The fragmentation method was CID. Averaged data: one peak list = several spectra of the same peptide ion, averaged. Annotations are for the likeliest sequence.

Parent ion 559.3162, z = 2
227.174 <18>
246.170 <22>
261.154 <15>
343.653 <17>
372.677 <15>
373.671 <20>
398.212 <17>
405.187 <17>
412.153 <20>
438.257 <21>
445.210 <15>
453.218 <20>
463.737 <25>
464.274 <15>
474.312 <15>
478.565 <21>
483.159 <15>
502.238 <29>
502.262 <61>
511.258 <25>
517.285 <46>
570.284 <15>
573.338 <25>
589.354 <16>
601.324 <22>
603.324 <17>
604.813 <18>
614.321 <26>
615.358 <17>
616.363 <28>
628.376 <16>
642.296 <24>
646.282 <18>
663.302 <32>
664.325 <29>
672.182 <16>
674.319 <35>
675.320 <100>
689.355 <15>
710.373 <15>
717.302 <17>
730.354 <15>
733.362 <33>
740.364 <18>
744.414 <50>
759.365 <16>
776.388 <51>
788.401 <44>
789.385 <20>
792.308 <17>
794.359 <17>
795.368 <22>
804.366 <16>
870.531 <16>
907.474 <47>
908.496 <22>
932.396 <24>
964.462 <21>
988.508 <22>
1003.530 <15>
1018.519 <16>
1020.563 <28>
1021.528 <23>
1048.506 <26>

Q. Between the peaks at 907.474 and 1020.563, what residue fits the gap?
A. The gap is 113.089, which matches leucine or isoleucine (L/I), residue mass 113.084.

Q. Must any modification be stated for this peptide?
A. No, there is none to report.

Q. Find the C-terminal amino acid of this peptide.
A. Lysine, symbol K.

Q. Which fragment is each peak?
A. 517.285 is y4, 616.363 is y5 +V, 744.414 is y6 +Q, 907.474 is y7 +Y, 1020.563 is y8 +L, 502.262 is b4, 601.324 is b5 +V, 1003.530 is y8-NH3, 573.338 is a5

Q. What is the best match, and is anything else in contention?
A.
1. PLYQVLEQK (0.99)

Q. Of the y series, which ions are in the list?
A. y4, y5, y6, y7 and y8.